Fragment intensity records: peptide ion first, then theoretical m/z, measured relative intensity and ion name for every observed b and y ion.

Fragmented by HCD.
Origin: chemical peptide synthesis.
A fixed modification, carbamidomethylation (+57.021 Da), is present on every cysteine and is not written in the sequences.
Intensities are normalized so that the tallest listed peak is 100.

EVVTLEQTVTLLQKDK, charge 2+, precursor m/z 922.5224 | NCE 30
147.113	22	y(1)
229.118	74	b(2)
262.140	9	y(2)
328.187	26	b(3)
390.235	10	y(3)
429.234	29	b(4)
518.293	33	y(4)
631.377	29	y(5)
651.867	16	y(11)++
671.361	8	b(6)
708.409	20	y(12)++
744.461	22	y(6)
758.933	78	y(13)++
808.467	57	y(14)++
845.509	55	y(7)
900.467	6	b(8)
944.578	42	y(8)
1045.625	54	y(9)
1173.684	59	y(10)
1302.726	100	y(11)
1415.810	51	y(12)
1516.858	44	y(13)
1615.927	10	y(14)

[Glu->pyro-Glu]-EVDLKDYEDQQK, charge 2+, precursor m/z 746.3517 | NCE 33
147.113	56	y(1)
211.108	23	b(2)
275.171	37	y(2)
326.135	55	b(3)
403.230	31	y(3)
439.219	20	b(4)
487.727	1	b(8)++
518.257	43	y(4)
527.246	60	y(8)++
545.240	1	b(9)++
567.314	5	b(5)
583.788	39	y(9)++
641.302	11	y(10)++
647.299	27	y(5)
673.299	1	b(11)++
682.341	54	b(6)
810.363	44	y(6)
845.404	16	b(7)
925.390	100	y(7)
974.447	13	b(8)
1053.485	36	y(8)
1089.474	24	b(9)
1166.569	3	y(9)
1217.532	7	b(10)
1281.596	2	y(10)
1345.591	3	b(11)

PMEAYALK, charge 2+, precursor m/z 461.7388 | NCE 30
147.113	32	y(1)
229.101	29	b(2)
260.197	24	y(2)
331.234	19	y(3)
358.143	23	b(3)
429.180	17	b(4)
494.297	13	y(4)
565.334	24	y(5)
592.244	11	b(5)
663.281	15	b(6)
694.377	86	y(6)
825.417	100	y(7)

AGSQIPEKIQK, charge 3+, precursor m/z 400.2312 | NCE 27
129.066	16	b(2)
147.113	6	y(1)
216.098	34	b(3)
275.171	5	y(2)
344.156	2	b(4)
371.727	24	y(6)++
388.255	6	y(3)
428.269	6	y(7)++
492.298	2	y(8)++
516.350	6	y(4)
535.814	12	y(9)++
564.325	32	y(10)++
645.393	5	y(5)
742.446	100	y(6)
855.530	12	y(7)

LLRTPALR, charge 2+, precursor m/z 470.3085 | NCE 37
175.119	100	y(1)
227.175	12	b(2)
228.650	2	y(4)++
242.666	2	b(4)++
279.174	2	y(5)++
288.203	5	y(2)
291.192	6	b(5)++
326.711	3	b(6)++
357.224	10	y(6)++
359.240	3	y(3)
383.277	17	b(3)
413.767	9	y(7)++
456.293	48	y(4)
484.324	13	b(4)
557.341	45	y(5)
652.414	62	b(6)
765.498	26	b(7)

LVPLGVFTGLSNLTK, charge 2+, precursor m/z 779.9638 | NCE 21
213.160	3	b(2)
248.160	1	y(2)
475.287	1	y(4)
562.320	1	y(5)
579.386	1	b(6)
673.888	100	y(13)++
723.422	1	y(14)++
732.425	2	y(7)
833.473	3	y(8)
980.541	4	y(9)
1079.609	1	y(10)
1136.631	4	y(11)
1346.768	6	y(13)

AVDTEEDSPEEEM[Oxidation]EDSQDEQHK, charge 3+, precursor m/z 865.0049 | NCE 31
147.113	5	y(1)
171.113	82	b(2)
284.172	24	y(2)
286.140	38	b(3)
387.187	19	b(4)
412.230	9	y(3)
436.199	3	y(7)++
493.712	3	y(8)++
516.230	7	b(5)
541.273	23	y(4)
631.751	4	y(10)++
645.273	4	b(6)
656.300	24	y(5)
696.273	4	y(11)++
760.300	3	b(7)
760.794	9	y(12)++
784.358	8	y(6)
825.315	6	y(13)++
847.332	7	b(8)
871.390	42	y(7)
873.842	100	y(14)++
917.358	47	y(15)++
974.871	20	y(16)++
986.417	30	y(8)
1039.392	19	y(17)++
1073.427	3	b(10)
1103.914	9	y(18)++
1115.460	21	y(9)
1154.438	11	y(19)++
1211.951	16	y(20)++
1262.495	18	y(10)
1391.538	16	y(11)
1520.581	10	y(12)
1649.623	4	y(13)
1746.676	9	y(14)
1833.708	2	y(15)

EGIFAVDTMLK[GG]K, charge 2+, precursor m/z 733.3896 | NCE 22
147.113	27	y(1)
187.071	14	b(2)
300.155	41	b(3)
389.251	10	y(2)
447.224	16	b(4)
502.335	17	y(3)
518.261	26	b(5)
583.816	50	y(9)++
617.329	24	b(6)
640.358	9	y(10)++
732.356	25	b(7)
734.423	22	y(5)
849.450	100	y(6)
948.518	90	y(7)
1019.555	66	y(8)
1077.529	12	b(10)
1166.624	52	y(9)
1319.666	16	b(11)

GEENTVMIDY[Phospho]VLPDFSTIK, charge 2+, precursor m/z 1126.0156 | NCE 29
147.113	3	y(1)
187.071	3	b(2)
316.114	5	b(3)
430.157	3	b(4)
448.277	8	y(4)
531.205	9	b(5)
595.345	21	y(5)
630.273	12	b(6)
807.425	100	y(7)
874.398	10	b(8)
920.509	27	y(8)
1019.577	5	y(9)
1262.607	13	y(10)
1377.634	36	y(11)
1490.718	29	y(12)
1621.758	40	y(13)